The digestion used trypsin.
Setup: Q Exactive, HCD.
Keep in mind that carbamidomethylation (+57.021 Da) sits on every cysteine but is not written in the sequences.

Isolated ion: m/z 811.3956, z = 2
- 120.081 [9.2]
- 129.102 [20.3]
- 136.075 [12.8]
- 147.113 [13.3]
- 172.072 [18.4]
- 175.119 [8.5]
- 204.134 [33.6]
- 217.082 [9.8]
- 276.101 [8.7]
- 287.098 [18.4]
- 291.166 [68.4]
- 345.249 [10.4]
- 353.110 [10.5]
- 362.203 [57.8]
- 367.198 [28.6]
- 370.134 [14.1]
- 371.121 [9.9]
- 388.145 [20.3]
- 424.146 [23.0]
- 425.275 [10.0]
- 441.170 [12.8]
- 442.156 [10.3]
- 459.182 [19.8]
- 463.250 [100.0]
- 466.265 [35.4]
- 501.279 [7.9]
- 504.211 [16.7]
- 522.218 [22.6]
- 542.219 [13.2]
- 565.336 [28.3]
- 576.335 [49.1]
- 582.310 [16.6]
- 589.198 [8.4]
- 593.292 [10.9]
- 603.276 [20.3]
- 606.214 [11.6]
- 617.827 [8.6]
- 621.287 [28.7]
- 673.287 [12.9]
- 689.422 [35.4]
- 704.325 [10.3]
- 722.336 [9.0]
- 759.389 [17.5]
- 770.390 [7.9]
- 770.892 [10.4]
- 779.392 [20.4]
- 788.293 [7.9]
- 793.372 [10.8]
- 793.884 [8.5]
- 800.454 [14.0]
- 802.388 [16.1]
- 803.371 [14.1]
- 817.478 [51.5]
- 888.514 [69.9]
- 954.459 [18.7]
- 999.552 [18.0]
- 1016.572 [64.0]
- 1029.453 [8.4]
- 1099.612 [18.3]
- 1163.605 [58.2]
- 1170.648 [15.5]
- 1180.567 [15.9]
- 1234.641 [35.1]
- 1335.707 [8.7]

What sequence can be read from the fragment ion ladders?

Precursor m/z 811.3956 at 2+ works out to 1620.777 Da neutral mass.

The y series is read from the C-terminus and starts from water plus a proton (19.018):
y1 147.113: +128.095 = K
y2 204.134: +57.021 = G
y3 291.166: +87.032 = S
y4 362.203: +71.037 = A
y5 463.250: +101.047 = T
y6 576.335: +113.085 = L/I
y7 689.422: +113.087 = L/I
y8 817.478: +128.056 = Q
y9 888.514: +71.036 = A
y10 1016.572: +128.058 = Q
y11 1163.605: +147.033 = M(+15.99)
y12 1234.641: +71.036 = A
From the end of the y ladder to the whole peptide (MH+): 387.14 = an unassigned stretch

b series from the N-terminal end, starting value H+ (1.007):
b2 172.072: +171.065 = a gap that could be G + N
b3 287.098: +115.026 = D
b4 388.145: +101.047 = T
b5 459.182: +71.037 = A
b6 606.214: +147.032 = M(+15.99)

So far the sequence reads (171.065 Da)DTAM(ox)QAQLLTASGK, with masses in place of the unread parts. Mass does not tell L from I, so L stands for either.

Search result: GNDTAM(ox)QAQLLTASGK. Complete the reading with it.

- GN: calculated 171.064, observed 171.065
The whole peptide comes to 1620.778 Da, against 1620.777 measured.

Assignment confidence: high
Peak labels:
147.113 → y1
204.134 → y2
291.166 → y3
362.203 → y4
463.250 → y5
576.335 → y6
689.422 → y7
817.478 → y8
888.514 → y9
1016.572 → y10
1163.605 → y11
582.310 → y11++
1234.641 → y12
617.827 → y12++
172.072 → b2
287.098 → b3
388.145 → b4
459.182 → b5
606.214 → b6
129.102 → y1-H2O
800.454 → y8-NH3
999.552 → y10-NH3
1099.612 → y11-CH4SO
1170.648 → y12-CH4SO
370.134 → b4-H2O
371.121 → b4-NH3
441.170 → b5-H2O
442.156 → b5-NH3
542.219 → b6-CH4SO
788.293 → b8-NH3
779.392 → p-CH4SO++
802.388 → p-H2O++
217.082 → int. DT
276.101 → int. M(ox)Q